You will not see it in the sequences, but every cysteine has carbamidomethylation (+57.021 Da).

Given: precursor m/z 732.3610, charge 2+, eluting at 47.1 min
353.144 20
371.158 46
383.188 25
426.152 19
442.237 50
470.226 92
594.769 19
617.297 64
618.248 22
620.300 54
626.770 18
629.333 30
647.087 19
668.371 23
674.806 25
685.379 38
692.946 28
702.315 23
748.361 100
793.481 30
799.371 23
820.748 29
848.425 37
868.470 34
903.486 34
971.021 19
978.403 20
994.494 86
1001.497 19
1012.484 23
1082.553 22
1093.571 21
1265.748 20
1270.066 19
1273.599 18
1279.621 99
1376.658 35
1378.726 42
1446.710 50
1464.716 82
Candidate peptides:
  SPADVFVQWMQR [confident, 99%]
Elemental formula: C66H98N18O18S
Monoisotopic mass: 1462.7027 Da
Matched intensity: 43%
Bond coverage: 6 of 11
Measured neutral mass: 1462.707 Da
Order taken from the database: S1-P2, A3-D4, W9-R12
Assigned peaks:
mz,ion
748.361,y5
1279.621,y10
470.226,b5
994.494,y7
617.297,b6
620.300,y4
371.158,b4
629.333,int(PADVFV)
1012.484,b9-H2O
1093.571,y8
353.144,b4-H2O

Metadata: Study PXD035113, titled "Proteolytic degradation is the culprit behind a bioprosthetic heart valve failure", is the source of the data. Sample organism: Homo sapiens. The peptides result from digestion with trypsin. The instrument in this experiment was maXis.